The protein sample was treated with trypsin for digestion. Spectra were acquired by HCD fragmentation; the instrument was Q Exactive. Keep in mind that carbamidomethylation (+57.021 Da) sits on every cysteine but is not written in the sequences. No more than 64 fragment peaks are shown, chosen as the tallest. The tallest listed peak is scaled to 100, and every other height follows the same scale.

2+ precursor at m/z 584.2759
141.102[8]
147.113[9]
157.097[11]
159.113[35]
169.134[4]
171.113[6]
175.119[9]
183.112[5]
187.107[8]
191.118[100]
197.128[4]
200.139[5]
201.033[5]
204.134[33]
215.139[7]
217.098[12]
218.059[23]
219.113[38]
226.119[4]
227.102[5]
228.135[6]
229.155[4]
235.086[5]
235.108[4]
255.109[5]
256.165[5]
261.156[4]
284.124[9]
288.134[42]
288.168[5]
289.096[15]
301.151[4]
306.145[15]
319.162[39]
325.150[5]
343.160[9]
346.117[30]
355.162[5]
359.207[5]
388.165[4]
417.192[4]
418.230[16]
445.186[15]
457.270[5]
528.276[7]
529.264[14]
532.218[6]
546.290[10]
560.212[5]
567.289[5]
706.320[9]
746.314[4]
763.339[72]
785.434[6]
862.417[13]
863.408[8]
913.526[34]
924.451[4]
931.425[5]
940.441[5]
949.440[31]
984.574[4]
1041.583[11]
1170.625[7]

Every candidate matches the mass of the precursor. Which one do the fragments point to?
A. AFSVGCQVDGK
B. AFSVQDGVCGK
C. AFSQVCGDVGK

AFSVGCQVDGK, candidate A.

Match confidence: confident, 99%
Peak identities: 147.113 [y1], 157.097 [internal VG], 187.107 [y2-NH3], 191.118 [a2], 200.139 [internal QV-CO], 204.134 [y2], 217.098 [internal FS-H2O], 218.059 [internal GC], 219.113 [b2], 228.135 [internal QV], 235.108 [internal FS], 288.134 [b3-H2O], 289.096 [internal CQ], 301.151 [y3-H2O], 306.145 [b3], 319.162 [y3], 343.160 [internal QVD], 346.117 [internal GCQ], 388.165 [internal CQV], 418.230 [y4], 445.186 [internal VGCQ], 528.276 [y5-H2O], 529.264 [y5-NH3], 546.290 [y5], 706.320 [y6], 746.314 [y7-NH3], 763.339 [y7], 862.417 [y8], 931.425 [y9-H2O], 949.440 [y9]